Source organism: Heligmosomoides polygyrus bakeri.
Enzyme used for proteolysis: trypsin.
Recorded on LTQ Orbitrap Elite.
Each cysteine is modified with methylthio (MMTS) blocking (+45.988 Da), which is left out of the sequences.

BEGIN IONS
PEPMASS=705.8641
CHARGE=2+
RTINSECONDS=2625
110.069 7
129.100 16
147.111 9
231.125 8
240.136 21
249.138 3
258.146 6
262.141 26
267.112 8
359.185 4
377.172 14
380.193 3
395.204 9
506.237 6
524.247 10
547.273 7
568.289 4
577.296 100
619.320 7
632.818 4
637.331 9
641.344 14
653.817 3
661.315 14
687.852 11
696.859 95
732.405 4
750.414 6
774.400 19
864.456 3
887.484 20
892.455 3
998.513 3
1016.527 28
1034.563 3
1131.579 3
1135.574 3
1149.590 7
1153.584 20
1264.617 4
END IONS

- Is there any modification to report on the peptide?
  No.

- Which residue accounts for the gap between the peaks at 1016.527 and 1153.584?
  The match is histidine (H): gap 137.057, residue mass 137.059.

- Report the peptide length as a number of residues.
  Residues: 12.

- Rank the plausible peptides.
  EKHEIINGLDDK 99%

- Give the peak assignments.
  {"110.07": "immonium H", "147.11": "y(1)", "240.14": "b(2)-H2O", "258.15": "b(2)", "262.14": "y(2)", "267.11": "int HE", "380.19": "int HEI", "395.20": "b(3)", "506.24": "b(4)-H2O", "524.25": "b(4)", "547.27": "y(5)", "568.29": "y(10)-H2O++", "577.30": "y(10)++", "619.32": "b(5)-H2O", "632.82": "b(11)++", "637.33": "b(5)", "641.34": "y(11)++", "661.32": "y(6)", "696.86": "precursor-H2O++", "732.41": "b(6)-H2O", "750.41": "b(6)", "774.40": "y(7)", "864.46": "b(7)", "887.48": "y(8)", "998.51": "y(9)-H2O", "1016.53": "y(9)", "1034.56": "b(9)", "1131.58": "b(10)-H2O", "1135.57": "y(10)-H2O", "1149.59": "b(10)", "1153.58": "y(10)", "1264.62": "b(11)"}

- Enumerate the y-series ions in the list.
  y1, y2, y5, y6, y7, y8, y9, y10 and y11.